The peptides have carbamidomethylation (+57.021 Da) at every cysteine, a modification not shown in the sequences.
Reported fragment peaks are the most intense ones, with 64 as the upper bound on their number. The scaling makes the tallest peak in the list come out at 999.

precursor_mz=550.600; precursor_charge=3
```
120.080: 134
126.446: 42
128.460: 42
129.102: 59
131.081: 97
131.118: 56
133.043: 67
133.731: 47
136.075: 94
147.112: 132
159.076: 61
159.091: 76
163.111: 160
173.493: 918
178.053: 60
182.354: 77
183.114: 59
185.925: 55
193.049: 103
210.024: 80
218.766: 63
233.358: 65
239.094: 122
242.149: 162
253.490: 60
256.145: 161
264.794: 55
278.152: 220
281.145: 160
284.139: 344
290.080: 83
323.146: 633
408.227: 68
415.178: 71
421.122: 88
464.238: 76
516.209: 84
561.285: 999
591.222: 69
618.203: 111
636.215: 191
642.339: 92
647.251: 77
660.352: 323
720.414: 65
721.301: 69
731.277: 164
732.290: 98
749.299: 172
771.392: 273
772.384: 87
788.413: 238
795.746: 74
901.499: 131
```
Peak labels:
| m/z | ion |
|---|---|
| 561.285 | y4+ |
| 284.139 | internal PW |
| 660.352 | y5+ |
| 771.392 | y6-NH3+ |
| 788.413 | y6+ |
| 278.152 | y2+ |
| 636.215 | b6+ |
| 749.299 | b7+ |
| 731.277 | b7-H2O+ |
| 242.149 | internal LQ |
| 256.145 | internal PW-CO |
| 281.145 | y4++ |
| 147.112 | y1+ |
| 901.499 | y7+ |
| 618.203 | b6-H2O+ |
| 131.081 | a2+ |
| 421.122 | internal CEM |
| 290.080 | internal CE |
| 159.091 | immonium W |
| 464.238 | y3+ |
| 415.178 | internal PWM |
| 721.301 | a7+ |
| 133.043 | immonium C(cam) |
| 159.076 | b2+ |
| 129.102 | y1-H2O+ |
Peptide: GTCEMGILQVPWMK - 0.99
Modifications: only the fixed ones | Source protein: Progranulin (Grn, P28798) | Position in protein: 331-344 | Species: Mus musculus

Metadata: Source species: Mus musculus. Digest: trypsin. MS/MS on Orbitrap Fusion Lumos, fragmentation by HCD.